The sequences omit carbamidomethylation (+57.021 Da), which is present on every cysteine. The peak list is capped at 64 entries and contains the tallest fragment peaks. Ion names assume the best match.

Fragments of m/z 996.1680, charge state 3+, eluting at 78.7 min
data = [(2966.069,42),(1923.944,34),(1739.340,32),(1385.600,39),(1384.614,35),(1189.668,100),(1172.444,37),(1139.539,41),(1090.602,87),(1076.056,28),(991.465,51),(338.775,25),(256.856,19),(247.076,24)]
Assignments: y9 (1090.602), y10 (1189.668), b8 (991.465), b11 (1384.614), internal-MD (247.076)
Possible sequences:
- LVTHFDDYFMDVTNVVTLTEEELKK	about even

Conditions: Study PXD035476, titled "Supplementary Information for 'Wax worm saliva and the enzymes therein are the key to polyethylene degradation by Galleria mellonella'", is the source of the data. Sampled organism(s): Galleria mellonella. Sample conditions: material: saliva; time: larva; medium: beeswax. Digestion protease: trypsin. Instrument | Q Exactive HF.